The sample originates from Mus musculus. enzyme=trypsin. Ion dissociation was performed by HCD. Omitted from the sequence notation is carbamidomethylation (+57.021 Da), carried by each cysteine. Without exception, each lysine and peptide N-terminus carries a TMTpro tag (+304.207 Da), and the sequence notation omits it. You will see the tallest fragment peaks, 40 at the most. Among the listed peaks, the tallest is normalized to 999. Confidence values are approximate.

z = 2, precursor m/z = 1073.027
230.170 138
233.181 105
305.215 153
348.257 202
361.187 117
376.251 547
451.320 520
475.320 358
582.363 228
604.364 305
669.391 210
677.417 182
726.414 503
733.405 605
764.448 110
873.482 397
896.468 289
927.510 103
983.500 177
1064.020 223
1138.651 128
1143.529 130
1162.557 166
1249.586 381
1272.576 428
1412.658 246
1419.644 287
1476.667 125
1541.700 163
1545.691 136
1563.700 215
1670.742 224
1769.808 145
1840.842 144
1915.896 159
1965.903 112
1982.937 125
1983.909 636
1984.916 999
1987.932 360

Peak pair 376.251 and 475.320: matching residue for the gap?
They sit 99.069 apart, and that matches valine (V) (residue mass 99.068).

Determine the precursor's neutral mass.
Computed: 2144.039 Da. Method: (m/z − 1.00728) × 2.

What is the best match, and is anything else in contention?
AVEEYSCEFGSMK - 99%

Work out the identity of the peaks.
305.215 intact tag, 348.257 a1, 376.251 b1, 451.320 y1, 475.320 b2, 582.363 y2, 604.364 b3, 669.391 y3, 726.414 y4, 733.405 b4, 873.482 y5, 896.468 b5, 983.500 b6, 1064.020 precursor-H2O++, 1143.529 b7, 1162.557 y7, 1249.586 y8, 1272.576 b8, 1412.658 y9, 1419.644 b9, 1476.667 b10, 1541.700 y10, 1545.691 b11-H2O, 1563.700 b11, 1670.742 y11, 1769.808 y12

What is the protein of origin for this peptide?
Solute carrier family 25 member 3 (Slc25a3, Q8VEM8), residues 46 to 58.

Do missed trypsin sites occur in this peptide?
None present.